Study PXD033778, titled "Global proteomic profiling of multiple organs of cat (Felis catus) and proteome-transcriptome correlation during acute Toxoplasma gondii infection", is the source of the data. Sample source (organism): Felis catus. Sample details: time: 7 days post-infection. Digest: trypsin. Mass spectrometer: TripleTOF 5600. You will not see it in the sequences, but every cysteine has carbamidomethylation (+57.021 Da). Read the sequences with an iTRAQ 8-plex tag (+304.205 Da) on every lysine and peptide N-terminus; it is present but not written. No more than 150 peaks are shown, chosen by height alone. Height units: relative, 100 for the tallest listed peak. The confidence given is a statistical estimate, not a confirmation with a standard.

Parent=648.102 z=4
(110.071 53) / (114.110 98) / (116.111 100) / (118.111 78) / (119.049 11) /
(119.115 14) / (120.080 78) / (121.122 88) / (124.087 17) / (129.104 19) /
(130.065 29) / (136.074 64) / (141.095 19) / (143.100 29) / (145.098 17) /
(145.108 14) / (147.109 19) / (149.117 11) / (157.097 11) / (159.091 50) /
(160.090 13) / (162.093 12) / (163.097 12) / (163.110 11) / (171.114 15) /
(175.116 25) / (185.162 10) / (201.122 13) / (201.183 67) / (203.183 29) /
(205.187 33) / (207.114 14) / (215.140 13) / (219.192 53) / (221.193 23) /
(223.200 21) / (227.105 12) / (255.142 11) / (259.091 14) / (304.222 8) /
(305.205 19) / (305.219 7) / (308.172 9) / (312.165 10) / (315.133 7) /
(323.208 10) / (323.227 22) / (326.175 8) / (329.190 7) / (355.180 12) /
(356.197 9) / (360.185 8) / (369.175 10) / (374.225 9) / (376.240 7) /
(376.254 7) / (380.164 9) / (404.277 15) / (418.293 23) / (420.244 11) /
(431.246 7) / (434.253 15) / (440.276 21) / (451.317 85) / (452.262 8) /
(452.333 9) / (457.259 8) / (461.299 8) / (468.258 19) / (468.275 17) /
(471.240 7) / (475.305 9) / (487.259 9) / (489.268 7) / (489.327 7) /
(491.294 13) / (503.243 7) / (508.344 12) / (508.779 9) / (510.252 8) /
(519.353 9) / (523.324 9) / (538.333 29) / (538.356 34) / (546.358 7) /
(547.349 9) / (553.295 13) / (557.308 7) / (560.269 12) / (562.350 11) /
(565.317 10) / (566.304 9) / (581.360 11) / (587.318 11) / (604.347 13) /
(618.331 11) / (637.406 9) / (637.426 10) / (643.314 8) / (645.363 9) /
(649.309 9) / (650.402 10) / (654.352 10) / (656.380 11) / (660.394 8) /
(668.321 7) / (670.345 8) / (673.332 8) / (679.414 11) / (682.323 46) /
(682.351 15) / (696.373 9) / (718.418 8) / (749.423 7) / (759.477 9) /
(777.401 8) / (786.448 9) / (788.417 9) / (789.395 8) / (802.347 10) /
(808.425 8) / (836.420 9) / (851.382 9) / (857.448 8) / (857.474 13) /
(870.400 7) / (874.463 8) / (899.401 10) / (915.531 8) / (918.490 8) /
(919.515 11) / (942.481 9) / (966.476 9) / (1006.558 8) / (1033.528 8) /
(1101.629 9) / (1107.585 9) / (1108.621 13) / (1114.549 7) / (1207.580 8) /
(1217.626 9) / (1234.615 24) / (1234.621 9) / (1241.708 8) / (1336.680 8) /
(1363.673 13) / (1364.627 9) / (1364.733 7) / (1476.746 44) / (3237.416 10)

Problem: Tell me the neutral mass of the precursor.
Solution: Mass (neutral) 2588.379 Da, computed as (m/z − 1.00728) × 4.

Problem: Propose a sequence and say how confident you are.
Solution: LRGEESEEELVVDYVSK
Confidence: 99%
Close rivals: n/a

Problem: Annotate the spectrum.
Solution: 114.110 is reporter ion | 116.111 is reporter ion | 118.111 is reporter ion | 119.115 is reporter ion | 121.122 is reporter ion | 136.074 is Y immonium | 418.293 is b1 | 451.317 is y1 | 538.356 is y2 | 553.295 is b7²⁺ | 637.426 is y3 | 673.332 is b9-H2O²⁺ | 682.323 is b9²⁺ | 788.417 is b11²⁺ | 1234.621 is b8 | 1363.673 is b9 | 1476.746 is b10

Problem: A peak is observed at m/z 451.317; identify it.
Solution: m/z 451.317 = y1; the last residue (K), charge 1+.

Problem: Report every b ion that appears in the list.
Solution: b1, b7, b8, b9, b10 and b11.

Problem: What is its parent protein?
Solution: 10-formyltetrahydrofolate dehydrogenase (ALDH1L2, A0ABI7ZKR1), residues 416 to 432.